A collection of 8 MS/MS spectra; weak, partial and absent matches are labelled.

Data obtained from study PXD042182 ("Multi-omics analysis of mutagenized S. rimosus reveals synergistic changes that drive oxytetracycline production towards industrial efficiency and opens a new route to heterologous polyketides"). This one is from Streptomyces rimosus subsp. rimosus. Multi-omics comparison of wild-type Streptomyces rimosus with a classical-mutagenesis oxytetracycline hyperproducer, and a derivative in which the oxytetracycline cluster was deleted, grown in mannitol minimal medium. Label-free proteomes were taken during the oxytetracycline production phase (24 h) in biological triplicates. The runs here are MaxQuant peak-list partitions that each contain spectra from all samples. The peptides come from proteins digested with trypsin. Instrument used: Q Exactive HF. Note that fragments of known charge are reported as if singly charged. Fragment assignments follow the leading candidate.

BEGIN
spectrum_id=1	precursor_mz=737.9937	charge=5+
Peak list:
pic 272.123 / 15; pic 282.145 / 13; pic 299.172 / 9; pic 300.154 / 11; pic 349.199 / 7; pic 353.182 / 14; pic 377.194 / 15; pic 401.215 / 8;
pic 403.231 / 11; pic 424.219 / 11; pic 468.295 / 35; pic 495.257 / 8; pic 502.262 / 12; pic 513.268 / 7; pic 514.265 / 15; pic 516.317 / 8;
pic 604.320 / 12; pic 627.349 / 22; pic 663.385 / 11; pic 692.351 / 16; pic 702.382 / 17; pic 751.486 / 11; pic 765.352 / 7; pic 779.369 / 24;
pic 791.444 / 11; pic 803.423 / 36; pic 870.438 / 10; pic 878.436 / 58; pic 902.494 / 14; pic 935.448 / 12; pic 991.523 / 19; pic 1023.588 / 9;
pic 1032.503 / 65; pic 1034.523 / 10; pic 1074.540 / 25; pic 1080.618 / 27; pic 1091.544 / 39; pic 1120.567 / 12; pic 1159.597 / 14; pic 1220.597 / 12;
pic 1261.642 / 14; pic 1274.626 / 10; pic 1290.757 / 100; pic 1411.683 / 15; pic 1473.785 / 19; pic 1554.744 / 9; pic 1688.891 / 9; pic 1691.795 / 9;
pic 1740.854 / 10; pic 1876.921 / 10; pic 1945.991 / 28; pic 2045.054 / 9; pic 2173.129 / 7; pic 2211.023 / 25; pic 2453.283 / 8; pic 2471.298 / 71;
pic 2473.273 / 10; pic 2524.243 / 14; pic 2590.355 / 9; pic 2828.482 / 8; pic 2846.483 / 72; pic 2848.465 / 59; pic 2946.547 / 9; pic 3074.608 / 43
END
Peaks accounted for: y3 +PER at 401.215 | y4 +T at 502.262 | y6 +SL at 702.382 | y7 +T at 803.423 | y8 +V at 902.494 | y11 +GAE at 1159.597 | y12 +D at 1274.626 | y13 +H at 1411.683 | y17^2 at 870.438 | y18 +H at 1876.921 | y24 at 2471.298 | y29 at 2946.547 | y29^2 at 1473.785 | y31 +GA at 3074.608 | b3 +EAV at 300.154 | b6 +AAA at 513.268 | y5-H2O^2 at 299.172 | y24-H2O at 2453.283 | y25-H2O at 2590.355 | b3-H2O at 282.145 | b4-H2O at 353.182 | b5-H2O at 424.219 | b6-H2O at 495.257 | internal PAAH at 377.194
Best hit: EAVAAAVGAVPAAHPLTAVIHTAGVHDGAEVTSLTPER (prob. 90%)
Precursor error: +2.6 ppm
Bond coverage: 15 of 37
Species: Streptomyces rimosus
Observed mass: 3684.932 Da

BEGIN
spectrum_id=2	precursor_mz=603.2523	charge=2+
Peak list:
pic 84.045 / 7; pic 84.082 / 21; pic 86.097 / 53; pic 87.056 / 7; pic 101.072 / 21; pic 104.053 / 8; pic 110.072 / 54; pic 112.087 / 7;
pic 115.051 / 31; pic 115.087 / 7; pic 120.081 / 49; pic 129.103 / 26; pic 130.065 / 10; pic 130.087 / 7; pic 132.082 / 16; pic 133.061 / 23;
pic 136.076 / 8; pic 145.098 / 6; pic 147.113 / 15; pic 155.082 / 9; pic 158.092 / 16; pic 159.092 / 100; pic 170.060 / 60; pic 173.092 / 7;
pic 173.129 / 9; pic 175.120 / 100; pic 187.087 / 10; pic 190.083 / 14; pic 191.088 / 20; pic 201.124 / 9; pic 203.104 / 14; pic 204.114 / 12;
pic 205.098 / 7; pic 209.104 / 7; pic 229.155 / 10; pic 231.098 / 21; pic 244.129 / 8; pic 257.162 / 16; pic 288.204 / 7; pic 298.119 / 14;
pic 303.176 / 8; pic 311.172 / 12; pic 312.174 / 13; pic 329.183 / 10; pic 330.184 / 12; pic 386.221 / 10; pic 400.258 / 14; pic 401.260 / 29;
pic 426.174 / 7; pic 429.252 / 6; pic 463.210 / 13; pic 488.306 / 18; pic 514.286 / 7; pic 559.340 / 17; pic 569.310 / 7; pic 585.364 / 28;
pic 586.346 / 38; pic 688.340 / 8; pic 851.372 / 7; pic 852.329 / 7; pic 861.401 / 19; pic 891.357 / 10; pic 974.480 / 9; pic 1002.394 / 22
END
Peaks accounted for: y2 +GG at 133.061 | y3 +G at 190.083 | y10 at 891.357 | y2-H2O at 115.051 | y11-NH3 at 1002.394 | b2-NH3 at 298.119 | b3-H2O at 426.174 | b8-NH3 at 852.329 | immonium E-H2O at 84.045 | immonium Q at 101.072 | immonium H at 110.072 | immonium F at 120.081 | immonium W at 159.092
Best hit: WQEGHSGSFGGG (prob. 90%)
Precursor error: +0.2 ppm
Bond coverage: 3 of 11
Species: Streptomyces rimosus
Observed mass: 1204.490 Da

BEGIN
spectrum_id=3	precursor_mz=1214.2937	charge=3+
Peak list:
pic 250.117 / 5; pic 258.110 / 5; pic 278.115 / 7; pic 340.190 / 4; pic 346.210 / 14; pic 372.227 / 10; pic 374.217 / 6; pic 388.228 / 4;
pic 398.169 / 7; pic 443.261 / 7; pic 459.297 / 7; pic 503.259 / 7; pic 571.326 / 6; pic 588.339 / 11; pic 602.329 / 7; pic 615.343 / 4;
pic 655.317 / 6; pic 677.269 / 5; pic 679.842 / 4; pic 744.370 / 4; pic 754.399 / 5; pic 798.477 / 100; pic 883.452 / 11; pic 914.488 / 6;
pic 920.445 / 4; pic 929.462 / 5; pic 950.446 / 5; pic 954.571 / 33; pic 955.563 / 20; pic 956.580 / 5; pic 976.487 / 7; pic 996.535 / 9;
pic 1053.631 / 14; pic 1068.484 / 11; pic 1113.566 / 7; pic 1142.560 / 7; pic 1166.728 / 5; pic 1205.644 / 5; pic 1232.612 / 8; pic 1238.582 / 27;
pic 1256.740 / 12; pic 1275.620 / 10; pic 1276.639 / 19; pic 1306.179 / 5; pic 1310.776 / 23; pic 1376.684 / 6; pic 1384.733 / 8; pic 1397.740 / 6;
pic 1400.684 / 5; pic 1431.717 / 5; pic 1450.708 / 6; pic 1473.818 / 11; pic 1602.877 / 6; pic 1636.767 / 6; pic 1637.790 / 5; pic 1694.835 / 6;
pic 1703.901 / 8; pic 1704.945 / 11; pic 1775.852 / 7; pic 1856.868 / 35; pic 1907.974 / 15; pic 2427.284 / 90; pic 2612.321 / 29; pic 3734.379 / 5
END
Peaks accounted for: y4 at 374.217 | y5 +E at 503.259 | y6 +V at 602.329 | y13 at 1275.620 | y14 +T at 1376.684 | y18 at 1775.852 | b9 at 883.452 | b10 +L at 996.535 | y14-H2O^2 at 679.842 | y19-NH3^2 at 929.462
Best hit: ILGGEAQDVLITDGVITAVGNDLTGTEDATVVEAAGR (prob. 60%); else other (prob. 40%)
Observed mass: 3639.859 Da

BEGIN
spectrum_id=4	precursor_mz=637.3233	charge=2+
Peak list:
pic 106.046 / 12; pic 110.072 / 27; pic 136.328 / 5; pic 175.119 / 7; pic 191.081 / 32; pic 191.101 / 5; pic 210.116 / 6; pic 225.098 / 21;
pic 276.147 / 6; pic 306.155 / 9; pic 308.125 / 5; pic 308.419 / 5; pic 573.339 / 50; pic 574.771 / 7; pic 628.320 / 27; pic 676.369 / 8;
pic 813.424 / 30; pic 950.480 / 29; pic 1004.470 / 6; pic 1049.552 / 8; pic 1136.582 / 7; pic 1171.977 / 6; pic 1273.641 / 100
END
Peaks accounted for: y1 +R at 175.119 | y6 at 676.369 | y7 +H at 813.424 | y8 +H at 950.480 | y9 +V at 1049.552 | y10 +S at 1136.582 | b2 +HS at 225.098 | b3-H2O at 306.155 | precursor-H2O^2 at 628.320 | precursor at 1273.641 | immonium H at 110.072
Best hit: HSVHHTSLAER (prob. 99%)
Precursor error: -0.2 ppm
Bond coverage: 6 of 10
Species: Streptomyces rimosus
Observed mass: 1272.632 Da

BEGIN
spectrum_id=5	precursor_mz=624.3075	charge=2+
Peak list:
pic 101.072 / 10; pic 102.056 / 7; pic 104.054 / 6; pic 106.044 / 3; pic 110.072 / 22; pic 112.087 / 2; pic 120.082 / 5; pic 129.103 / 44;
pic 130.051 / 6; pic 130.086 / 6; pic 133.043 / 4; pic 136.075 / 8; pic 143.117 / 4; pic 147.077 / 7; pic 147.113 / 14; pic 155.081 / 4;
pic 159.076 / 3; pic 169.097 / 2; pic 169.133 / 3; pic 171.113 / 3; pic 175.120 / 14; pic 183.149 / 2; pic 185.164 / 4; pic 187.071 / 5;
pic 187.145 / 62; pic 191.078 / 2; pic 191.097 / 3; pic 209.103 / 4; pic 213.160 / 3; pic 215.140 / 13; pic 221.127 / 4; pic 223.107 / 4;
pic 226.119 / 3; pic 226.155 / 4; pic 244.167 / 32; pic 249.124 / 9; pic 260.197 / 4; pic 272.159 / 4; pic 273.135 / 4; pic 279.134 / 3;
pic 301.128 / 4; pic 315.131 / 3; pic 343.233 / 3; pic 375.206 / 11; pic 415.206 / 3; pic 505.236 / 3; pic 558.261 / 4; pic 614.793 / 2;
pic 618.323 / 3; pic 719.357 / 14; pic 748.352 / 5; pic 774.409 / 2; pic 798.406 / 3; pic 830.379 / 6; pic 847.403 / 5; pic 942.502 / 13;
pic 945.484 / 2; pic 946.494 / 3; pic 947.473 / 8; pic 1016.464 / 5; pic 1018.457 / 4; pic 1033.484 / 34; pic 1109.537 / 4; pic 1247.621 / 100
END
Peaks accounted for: y1 +K at 147.113 | y2 +L at 260.197 | y7 at 719.357 | y8 +Q at 847.403 | y10 +GE at 1033.484 | b2 +TL at 215.140 | b3 +G at 272.159 | y1-H2O at 129.103 | y1-NH3 at 130.086 | y8-NH3 at 830.379 | y8-H2O^2 at 415.206 | y10-NH3 at 1016.464 | a2 at 187.145 | a3 at 244.167 | internal GEQ at 315.131 | immonium Q at 101.072 | immonium E at 102.056
Best hit: TLGEQGDESALK (prob. 99%)
Precursor error: -2.9 ppm
Bond coverage: 6 of 11
Species: Streptomyces rimosus
Observed mass: 1246.600 Da

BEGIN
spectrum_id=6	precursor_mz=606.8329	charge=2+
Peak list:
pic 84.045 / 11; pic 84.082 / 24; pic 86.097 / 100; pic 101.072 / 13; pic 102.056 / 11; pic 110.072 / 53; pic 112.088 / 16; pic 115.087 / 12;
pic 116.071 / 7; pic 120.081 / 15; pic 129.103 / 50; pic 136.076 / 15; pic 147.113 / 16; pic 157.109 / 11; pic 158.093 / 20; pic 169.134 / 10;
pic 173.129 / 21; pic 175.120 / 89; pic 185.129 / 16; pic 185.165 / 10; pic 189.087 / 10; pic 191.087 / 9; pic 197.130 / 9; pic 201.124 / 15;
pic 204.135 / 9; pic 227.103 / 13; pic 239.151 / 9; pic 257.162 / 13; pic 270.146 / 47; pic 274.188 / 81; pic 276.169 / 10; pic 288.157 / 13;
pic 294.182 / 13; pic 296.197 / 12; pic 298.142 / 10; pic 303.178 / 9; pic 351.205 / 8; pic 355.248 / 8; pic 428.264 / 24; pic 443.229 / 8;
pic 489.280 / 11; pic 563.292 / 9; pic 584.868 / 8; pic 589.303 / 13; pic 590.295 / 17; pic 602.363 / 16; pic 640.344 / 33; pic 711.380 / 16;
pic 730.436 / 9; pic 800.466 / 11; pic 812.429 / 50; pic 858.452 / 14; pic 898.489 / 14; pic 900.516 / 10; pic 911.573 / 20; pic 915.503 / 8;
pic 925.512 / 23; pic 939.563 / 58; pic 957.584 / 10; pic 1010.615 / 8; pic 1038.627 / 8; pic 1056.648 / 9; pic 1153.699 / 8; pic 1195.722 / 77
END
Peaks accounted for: y1 +R at 175.120 | y4 +GVP at 428.264 | y6 +PD at 640.344 | y7 +A at 711.380 | y8 +T at 812.429 | y9 +I at 925.512 | b2 +TS at 189.087 | b3 +V at 288.157 | y1-H2O at 157.109 | y1-NH3 at 158.093 | b3-H2O at 270.146 | immonium L/I at 86.097 | immonium R-NH3 at 112.088
Best hit: TSVITAPDGVPR (prob. 98%)
Precursor error: +0.2 ppm
Bond coverage: 7 of 11
Species: Streptomyces rimosus
Observed mass: 1211.651 Da

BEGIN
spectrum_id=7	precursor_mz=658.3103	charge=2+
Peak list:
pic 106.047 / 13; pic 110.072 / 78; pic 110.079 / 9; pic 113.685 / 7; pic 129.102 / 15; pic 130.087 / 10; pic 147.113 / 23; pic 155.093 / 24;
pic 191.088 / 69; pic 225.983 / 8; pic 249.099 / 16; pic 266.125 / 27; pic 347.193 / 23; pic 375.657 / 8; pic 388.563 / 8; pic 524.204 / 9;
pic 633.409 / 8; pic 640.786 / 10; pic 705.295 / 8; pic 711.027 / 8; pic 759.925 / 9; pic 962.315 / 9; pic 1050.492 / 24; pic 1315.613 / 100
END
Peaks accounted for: y1 +K at 147.113 | y3 +AE at 347.193 | y10 at 1050.492 | b2 +HQ at 266.125 | b4 +EE at 524.204 | y1-H2O at 129.102 | y1-NH3 at 130.087 | b2-NH3 at 249.099 | precursor at 1315.613 | immonium H at 110.072
Best hit: HQEETGSTVAEK (prob. 90%)
Precursor error: +0.7 ppm
Bond coverage: 4 of 11
Species: Streptomyces rimosus
Observed mass: 1314.606 Da

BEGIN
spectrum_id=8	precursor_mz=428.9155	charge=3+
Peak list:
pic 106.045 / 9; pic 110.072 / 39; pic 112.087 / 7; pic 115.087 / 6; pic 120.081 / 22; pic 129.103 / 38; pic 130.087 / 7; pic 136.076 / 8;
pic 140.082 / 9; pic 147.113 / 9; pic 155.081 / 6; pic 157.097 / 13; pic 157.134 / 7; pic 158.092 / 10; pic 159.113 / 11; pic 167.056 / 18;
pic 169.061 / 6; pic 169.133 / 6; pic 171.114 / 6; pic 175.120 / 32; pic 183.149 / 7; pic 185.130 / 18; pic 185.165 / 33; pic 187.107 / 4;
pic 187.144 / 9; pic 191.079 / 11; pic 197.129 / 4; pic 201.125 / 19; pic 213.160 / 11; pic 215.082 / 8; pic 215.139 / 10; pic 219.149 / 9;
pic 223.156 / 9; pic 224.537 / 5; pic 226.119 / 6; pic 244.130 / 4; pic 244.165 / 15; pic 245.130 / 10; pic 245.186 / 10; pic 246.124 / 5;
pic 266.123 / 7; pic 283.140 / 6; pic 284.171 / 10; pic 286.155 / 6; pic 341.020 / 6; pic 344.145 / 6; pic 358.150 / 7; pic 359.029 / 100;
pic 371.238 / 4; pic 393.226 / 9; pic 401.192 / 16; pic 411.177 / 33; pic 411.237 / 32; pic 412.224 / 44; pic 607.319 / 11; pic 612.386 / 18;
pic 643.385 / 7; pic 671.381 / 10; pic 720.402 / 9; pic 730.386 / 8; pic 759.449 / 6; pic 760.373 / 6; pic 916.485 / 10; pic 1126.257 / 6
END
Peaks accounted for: y1 +K at 147.113 | y2 +H at 284.171 | y6 at 730.386 | y8 +SV at 916.485 | b2 +LV at 213.160 | y1-H2O at 129.103 | y1-NH3 at 130.087 | a2 at 185.165 | immonium H at 110.072 | immonium F at 120.081
Best hit: LVGVSVDFLAHK (prob. 90%)
Precursor error: +0.7 ppm
Bond coverage: 5 of 11
Species: Streptomyces rimosus
Observed mass: 1283.725 Da